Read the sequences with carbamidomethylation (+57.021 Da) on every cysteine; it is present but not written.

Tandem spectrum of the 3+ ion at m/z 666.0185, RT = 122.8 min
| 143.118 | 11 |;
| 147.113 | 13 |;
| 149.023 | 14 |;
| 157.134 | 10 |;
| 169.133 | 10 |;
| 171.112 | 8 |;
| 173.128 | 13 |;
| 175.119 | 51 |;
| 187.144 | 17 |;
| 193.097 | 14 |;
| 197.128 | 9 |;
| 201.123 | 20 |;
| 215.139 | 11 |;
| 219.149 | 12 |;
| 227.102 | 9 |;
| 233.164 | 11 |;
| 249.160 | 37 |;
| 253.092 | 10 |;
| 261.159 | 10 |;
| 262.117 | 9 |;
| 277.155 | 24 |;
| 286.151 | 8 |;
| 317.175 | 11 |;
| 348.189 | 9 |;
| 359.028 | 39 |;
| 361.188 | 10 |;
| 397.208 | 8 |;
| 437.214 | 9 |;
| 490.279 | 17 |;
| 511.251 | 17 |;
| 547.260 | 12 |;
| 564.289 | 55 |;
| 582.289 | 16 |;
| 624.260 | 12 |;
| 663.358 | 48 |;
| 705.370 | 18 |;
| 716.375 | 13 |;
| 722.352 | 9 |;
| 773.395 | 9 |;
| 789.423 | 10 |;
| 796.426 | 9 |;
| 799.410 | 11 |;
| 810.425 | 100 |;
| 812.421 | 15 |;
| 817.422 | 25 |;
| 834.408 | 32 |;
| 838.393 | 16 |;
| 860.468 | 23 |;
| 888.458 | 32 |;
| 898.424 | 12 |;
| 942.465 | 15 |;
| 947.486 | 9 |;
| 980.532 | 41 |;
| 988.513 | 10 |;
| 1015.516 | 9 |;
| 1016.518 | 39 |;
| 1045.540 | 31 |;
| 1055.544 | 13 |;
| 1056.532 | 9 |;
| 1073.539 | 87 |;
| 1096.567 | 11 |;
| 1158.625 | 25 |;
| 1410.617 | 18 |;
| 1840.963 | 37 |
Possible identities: {"GYLRPETAQGIFVNFQR": "99%"}
Modified residues: none; Monoisotopic mass: 1995.0326 Da; Explained intensity: 60%; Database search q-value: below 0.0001; Observed mass: 1995.034 Da; Residues whose order the peaks leave open: G1-R4, N14-Q16
Fragment ions: int(GI-CO) (143.118), int(GI) (171.112), y1+ (175.119), a2+ (193.097), int(PE) (227.102), int(IF-CO) (233.164), int(YL-CO) (249.160), int(IF) (261.159), int(NF) (262.117), int(YL) (277.155), y2-NH3+ (286.151), int(FVN) (361.188), y6-NH3++ (397.208), b4+ (490.279), y4-NH3+ (547.260), y4+ (564.289), y5+ (663.358), y12++ (705.370), b6+ (716.375), a7+ (789.423), b7-H2O+ (799.410), y6+ (810.425), b7+ (817.422), a8+ (860.468), b8+ (888.458), y8+ (980.532), b9+ (1016.518), a10+ (1045.540), b10+ (1073.539)

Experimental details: Organism of origin: Schistosoma mansoni. Experimental condition: material: male head; time: adult, 45 days after mouse infection; sex: male. The proteins were cleaved with trypsin.